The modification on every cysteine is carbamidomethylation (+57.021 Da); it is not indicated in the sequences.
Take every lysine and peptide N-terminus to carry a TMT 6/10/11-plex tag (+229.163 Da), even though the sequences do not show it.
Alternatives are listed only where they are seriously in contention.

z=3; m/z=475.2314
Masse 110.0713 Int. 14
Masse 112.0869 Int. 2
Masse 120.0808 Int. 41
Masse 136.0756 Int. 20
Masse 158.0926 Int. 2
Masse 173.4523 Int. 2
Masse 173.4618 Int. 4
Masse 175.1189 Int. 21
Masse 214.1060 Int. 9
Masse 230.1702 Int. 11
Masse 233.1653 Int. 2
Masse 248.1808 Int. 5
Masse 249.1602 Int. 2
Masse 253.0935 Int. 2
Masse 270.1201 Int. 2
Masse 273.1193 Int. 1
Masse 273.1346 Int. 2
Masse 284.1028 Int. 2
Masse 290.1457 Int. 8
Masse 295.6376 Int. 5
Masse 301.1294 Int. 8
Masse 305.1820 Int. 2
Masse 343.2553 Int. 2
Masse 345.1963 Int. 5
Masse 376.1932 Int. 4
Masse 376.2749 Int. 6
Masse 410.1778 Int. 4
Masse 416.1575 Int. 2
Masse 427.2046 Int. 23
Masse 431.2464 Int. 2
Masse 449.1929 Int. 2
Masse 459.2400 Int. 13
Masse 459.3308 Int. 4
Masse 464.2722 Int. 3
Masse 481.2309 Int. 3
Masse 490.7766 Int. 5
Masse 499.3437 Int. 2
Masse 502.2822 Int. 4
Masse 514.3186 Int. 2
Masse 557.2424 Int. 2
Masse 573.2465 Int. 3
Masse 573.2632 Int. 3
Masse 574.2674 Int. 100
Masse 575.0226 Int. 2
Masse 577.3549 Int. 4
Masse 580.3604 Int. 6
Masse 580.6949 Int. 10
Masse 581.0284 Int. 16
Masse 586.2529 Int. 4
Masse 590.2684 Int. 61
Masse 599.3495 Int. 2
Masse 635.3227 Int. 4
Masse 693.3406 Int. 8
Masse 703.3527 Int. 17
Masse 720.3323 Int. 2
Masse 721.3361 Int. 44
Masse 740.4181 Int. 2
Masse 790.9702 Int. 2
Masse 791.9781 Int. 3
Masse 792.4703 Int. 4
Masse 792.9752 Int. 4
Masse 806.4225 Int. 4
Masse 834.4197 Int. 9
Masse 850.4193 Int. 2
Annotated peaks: b3+ (574.2674) | y4+ (590.2684) | b4+ (721.3361) | immonium F (120.0808) | y3+ (427.2046) | y1+ (175.1189) | immonium Y (136.0756) | y5+ (703.3527) | immonium H (110.0713) | b2+ (459.2400) | intact tag (230.1702) | y3++ (214.1060) | b5+ (834.4197) | a4+ (693.3406) | y2+ (290.1457) | int. YH (301.1294) | b1+ (345.1963) | y4++ (295.6376) | a5+ (806.4225) | y3-NH3+ (410.1778) | y4-NH3+ (573.2465) | int. YH-CO (273.1346) | immonium R-NH3 (112.0869) | int. YHD (416.1575) | y1-NH3+ (158.0926) | int. HD (253.0935) | y6+ (850.4193) | a2+ (431.2464) | b3-NH3+ (557.2424) | y2-NH3+ (273.1193)
Candidates, best first:
1. DNDFIYHDR	99%
PTMs: only the fixed ones | Matched intensity: 78% | Backbone bonds with an ion: 8 of 8 | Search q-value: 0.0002 | From protein: Programmed cell death 6-interacting protein (PDCD6IP, Q8WUM4) | Position in protein: 314-322 | Precursor neutral mass: 1422.672 Da

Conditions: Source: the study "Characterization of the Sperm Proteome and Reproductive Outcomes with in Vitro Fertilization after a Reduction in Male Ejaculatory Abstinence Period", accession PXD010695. Sample species: Homo sapiens. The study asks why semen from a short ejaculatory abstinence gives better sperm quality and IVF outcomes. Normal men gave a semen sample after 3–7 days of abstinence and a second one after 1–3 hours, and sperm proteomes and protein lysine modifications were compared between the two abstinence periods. Experimental condition: material: sperm from semen; clinical group: normal. Proteolysis: trypsin. Which instrument and fragmentation? Orbitrap Fusion and HCD.